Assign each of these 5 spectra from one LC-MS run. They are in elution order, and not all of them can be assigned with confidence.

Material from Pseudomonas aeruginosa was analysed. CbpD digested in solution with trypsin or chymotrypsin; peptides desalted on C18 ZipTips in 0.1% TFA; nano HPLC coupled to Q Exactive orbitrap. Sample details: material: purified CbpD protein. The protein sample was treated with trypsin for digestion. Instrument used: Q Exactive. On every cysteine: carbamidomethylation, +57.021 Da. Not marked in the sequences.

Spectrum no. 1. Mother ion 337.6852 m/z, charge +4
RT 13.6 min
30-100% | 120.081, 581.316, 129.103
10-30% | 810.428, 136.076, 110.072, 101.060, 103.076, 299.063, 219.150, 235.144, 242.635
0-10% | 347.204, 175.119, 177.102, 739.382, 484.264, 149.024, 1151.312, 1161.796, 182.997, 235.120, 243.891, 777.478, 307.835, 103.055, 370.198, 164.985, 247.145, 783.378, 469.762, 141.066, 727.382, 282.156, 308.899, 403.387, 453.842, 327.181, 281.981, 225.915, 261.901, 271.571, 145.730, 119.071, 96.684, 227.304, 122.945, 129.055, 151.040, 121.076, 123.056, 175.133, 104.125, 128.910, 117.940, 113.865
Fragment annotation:
  110.07 immonium H
  120.08 immonium F
  136.08 immonium Y
  175.12 y1
  219.15 a2
  235.12 PH internal
  242.64 y4 2+
  247.15 b2
  282.16 y5-H2O 2+
  347.20 y3
  370.20 y7 2+
  469.76 y9 2+
  484.26 y4
  581.32 y5
  739.38 y7
  810.43 y8
Candidate: FVYKASAPHATR
Posterior probability: 99%

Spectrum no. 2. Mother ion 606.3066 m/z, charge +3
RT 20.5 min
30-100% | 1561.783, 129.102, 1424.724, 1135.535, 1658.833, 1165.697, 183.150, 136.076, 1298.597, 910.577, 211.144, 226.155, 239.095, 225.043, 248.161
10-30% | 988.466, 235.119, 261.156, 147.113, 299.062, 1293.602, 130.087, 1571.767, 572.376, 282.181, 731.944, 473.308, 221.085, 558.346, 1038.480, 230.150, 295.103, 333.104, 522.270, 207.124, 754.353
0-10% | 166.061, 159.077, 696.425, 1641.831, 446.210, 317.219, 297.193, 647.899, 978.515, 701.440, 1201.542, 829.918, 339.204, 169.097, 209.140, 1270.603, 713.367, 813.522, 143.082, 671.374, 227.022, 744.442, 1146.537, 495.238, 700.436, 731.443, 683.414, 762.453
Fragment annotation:
  129.10 y1-H2O
  130.09 y1-NH3
  136.08 immonium Y
  147.11 y1
  159.08 b2
  230.15 y2-H2O
  248.16 y2
  671.37 y5
  829.92 y13 2+
  1146.54 b10
  1293.60 b11
  1424.72 y11
  1561.78 y12
  1658.83 y13
Candidate: SAPHATRYFDFYITK
Posterior probability: 99%

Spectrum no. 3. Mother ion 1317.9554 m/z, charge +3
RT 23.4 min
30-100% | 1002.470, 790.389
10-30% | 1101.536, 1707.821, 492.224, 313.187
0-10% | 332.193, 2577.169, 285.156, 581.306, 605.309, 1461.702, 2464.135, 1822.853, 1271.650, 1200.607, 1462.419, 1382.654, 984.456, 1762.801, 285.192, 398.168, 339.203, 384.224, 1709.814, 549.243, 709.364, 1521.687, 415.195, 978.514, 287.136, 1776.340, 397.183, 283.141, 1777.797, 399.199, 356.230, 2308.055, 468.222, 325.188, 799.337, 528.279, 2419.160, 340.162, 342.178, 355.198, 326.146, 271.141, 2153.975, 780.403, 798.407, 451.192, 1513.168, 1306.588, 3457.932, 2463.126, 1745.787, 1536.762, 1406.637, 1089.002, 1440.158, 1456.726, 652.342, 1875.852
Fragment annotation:
  271.14 NGV internal
  285.19 a4
  287.14 GTQ internal
  313.19 b4
  332.19 y4
  342.18 VNQ internal
  356.23 a5
  384.22 b5
  398.17 PDGQ internal
  399.20 GVNQ internal
  492.22 y5
  581.31 b8-H2O
  605.31 y6
  709.36 b9-H2O
  780.40 b10-H2O
  790.39 y8
  798.41 b10
  984.46 y10-H2O
  1002.47 y10
  1101.54 y11
  1200.61 y12
  1271.65 y13
  1536.76 y15
  1707.82 y17
  1822.85 y18
  2463.13 y25
  2577.17 y26
Candidate: AAVAAGGTQALYDWNGVNQGNAN[+0.9840]GNHQAVVPDGQLCGAGK
Posterior probability: 85%
Lower-ranked matches: none of these, probability 15%

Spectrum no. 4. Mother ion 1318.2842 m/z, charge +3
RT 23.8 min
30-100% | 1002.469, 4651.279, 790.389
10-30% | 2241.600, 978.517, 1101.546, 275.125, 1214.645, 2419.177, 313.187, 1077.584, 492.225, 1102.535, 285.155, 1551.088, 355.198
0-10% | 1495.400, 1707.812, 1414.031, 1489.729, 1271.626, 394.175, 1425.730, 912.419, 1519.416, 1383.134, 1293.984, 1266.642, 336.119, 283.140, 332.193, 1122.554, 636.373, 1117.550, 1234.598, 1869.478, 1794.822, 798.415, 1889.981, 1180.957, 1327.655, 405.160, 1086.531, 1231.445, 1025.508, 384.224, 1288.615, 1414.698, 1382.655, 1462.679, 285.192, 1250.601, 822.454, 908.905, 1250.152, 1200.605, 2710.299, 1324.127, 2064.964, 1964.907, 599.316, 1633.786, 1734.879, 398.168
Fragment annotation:
  285.19 a4
  313.19 b4
  332.19 y4
  384.22 b5
  398.17 PDGQ internal
  492.23 y5
  599.32 b8
  790.39 y8
  798.42 b10
  1002.47 y10
  1101.55 y11
  1200.61 y12
  1633.79 y16-NH3
  1707.81 y17
  2064.96 y21
Candidate: AAVAAGGTQALYDWNGVNQGNAN[+0.9840]GNHQAVVPDGQLCGAGK as its M+1 isotope
Posterior probability: 65%
Lower-ranked matches: AAVAAGGTQALYDWNGVNQGN[+0.9840]ANGNHQAVVPDGQLCGAGK as its M+1 isotope, probability 10%; AAVAAGGTQALYDWN[+0.9840]GVNQGNANGNHQAVVPDGQLCGAGK as its M+1 isotope, probability 5%; none of these, probability 20%

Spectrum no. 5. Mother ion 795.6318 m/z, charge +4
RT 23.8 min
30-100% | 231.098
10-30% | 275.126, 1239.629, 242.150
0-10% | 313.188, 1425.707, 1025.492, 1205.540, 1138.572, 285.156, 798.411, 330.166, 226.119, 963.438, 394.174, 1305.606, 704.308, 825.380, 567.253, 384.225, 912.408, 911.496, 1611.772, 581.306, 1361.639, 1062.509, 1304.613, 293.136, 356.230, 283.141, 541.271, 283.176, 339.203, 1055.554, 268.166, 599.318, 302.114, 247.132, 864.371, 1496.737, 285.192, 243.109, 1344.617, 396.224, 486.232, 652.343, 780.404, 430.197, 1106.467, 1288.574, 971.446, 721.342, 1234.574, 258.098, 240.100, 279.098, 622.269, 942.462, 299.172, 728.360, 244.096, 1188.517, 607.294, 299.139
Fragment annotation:
  231.10 y2
  242.15 b3
  243.11 NQ internal
  279.10 YD internal
  285.19 a4
  299.17 QAV internal
  302.11 DW internal
  313.19 b4
  330.17 y3
  356.23 a5
  384.23 b5
  581.31 b8-H2O
  599.32 b8
  780.40 b10-H2O
  798.41 b10
  911.50 b11
Candidate: AAVAAGGTQALYDWNGVNQGNANGNHQAVVPD
Posterior probability: 90%